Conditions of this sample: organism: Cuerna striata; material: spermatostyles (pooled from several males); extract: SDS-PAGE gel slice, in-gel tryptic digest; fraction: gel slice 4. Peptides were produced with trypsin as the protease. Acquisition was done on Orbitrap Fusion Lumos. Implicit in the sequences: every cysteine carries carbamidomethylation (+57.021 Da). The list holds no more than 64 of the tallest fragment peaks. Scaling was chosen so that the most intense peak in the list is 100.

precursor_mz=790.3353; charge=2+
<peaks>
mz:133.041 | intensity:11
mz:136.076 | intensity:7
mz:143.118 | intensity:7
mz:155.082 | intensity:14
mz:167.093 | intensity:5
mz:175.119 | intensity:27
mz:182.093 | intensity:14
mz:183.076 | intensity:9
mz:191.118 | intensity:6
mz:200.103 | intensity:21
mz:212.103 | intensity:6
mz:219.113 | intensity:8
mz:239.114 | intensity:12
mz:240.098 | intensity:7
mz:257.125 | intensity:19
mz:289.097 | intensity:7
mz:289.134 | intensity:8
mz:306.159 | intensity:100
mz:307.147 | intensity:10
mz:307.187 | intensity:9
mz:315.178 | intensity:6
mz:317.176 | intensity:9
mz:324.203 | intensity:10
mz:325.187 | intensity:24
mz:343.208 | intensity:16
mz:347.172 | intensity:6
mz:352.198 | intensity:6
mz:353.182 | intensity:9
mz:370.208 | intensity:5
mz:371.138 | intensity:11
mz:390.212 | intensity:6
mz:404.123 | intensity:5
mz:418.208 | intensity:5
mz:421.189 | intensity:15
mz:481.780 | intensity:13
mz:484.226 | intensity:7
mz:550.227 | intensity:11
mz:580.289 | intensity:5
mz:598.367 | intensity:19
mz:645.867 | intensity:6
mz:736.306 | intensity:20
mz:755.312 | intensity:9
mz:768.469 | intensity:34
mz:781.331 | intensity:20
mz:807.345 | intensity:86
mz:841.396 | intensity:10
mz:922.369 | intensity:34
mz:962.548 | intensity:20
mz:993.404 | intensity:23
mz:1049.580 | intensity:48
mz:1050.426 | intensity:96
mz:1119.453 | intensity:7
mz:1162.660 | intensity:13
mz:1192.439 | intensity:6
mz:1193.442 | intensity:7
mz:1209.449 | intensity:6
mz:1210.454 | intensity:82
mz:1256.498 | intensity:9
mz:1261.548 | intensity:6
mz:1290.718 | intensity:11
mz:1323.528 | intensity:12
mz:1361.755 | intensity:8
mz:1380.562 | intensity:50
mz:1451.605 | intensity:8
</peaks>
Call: QAGLCGADAWEDMR (prob. 0.99)
Chemical formula: C64H98N20O23S2; Monoisotopic mass: 1578.6555 Da; Mass error: +0.3 ppm; Share of listed intensity explained: 65%; Backbone bonds with an ion: 13 of 13; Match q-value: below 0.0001; From protein: glutathione transferase (g.31917, A0A1B6EL27); Residues: 75-88; Precursor neutral mass: 1578.656 Da; Residues the ladder does not order: none
Labelled peaks:
ion	m/z
y1	175.119
y2	306.159
y3	421.189
y4	550.227
y5	736.306
y6	807.345
y7	922.369
y8	993.404
y9	1050.426
y10	1210.454
y11	1323.528
y12	1380.562
y13	1451.605
b2	200.103
b3	257.125
b4	370.208
y2-17	289.134
y10-18	1192.439
y10-17	1193.442
b2-18	182.093
b2-17	183.076
b3-18	239.114
b3-17	240.098
b4-18	352.198
b4-17	353.182
b8-18	755.312
b12-18	1256.498
parent-18^2	781.331
int. CGA	289.097
int. CGAD	404.123